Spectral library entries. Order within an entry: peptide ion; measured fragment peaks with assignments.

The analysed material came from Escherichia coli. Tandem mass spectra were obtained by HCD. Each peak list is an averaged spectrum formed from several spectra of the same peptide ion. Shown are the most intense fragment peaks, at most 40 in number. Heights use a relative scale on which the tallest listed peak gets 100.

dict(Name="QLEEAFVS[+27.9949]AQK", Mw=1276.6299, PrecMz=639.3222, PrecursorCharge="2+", msms={101.0712: (30, "a1"), 102.0553: (53, "imm E"), 110.0716: 27, 120.0808: (42, "imm F"), 124.5480: 22, 124.5560: 55, 124.5673: 67, 124.5755: 71, 124.5862: 100, 124.5959: 70, 124.6033: 56, 124.6092: 31, 124.6128: 34, 124.6181: 21, 124.6261: 29, 124.6349: 24, 129.1022: (45, "y1-H2O"), 130.0862: (21, "y1-NH3"), 147.1125: (37, "y1"), 196.1445: 42, 197.1284: 71, 214.0047: 57, 214.1547: (73, "a2"), 224.1395: (27, "b2-H2O"), 225.1233: (36, "b2-NH3"), 240.1340: 28, 241.0822: 32, 242.1496: (22, "b2"), 259.0925: 30, 301.7767: 35, 309.1558: 36, 354.1655: (32, "b3-NH3"), 380.1927: 27, 461.2344: (34, "y4"), 498.3487: 25, 560.3022: (37, "y5"), 700.3266: (19, "b6-H2O"), 707.3705: (30, "y6"), 778.4066: (34, "y7"), 1036.4907: (24, "y9")})
Est. probability: 0.99

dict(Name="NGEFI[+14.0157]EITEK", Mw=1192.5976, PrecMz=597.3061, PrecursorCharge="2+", msms={84.0449: (20, "imm E-H2O"), 84.0813: (12, "imm K-NH3"), 86.0970: (100, "imm L/I"), 87.0558: (15, "a1"), 88.0398: 23, 100.1123: 15, 101.0713: 12, 102.0553: (33, "imm E"), 110.0716: 16, 120.0809: (37, "imm F"), 124.6707: 20, 124.6792: 22, 124.6897: 27, 124.6984: 32, 124.7101: 17, 124.7142: 11, 124.7199: 19, 124.7258: 16, 124.7369: 11, 129.1023: (15, "y1-H2O"), 144.0767: (15, "a2"), 147.1126: (19, "y1"), 155.0815: 11, 172.0715: (41, "b2"), 173.0921: 43, 187.1440: (11, "int IT-CO"), 201.0869: 56, 215.1389: (22, "int IT"), 230.0766: 11, 284.0873: (15, "b3-NH3"), 301.1140: (35, "b3"), 301.7903: 26, 377.2027: (28, "y3"), 490.2872: (17, "y4"), 551.3181: 12, 619.3290: (28, "y5"), 666.3514: 19, 746.4288: (18, "y6"), 880.4770: 27, 893.4973: (23, "y7")})
Est. probability: 0.99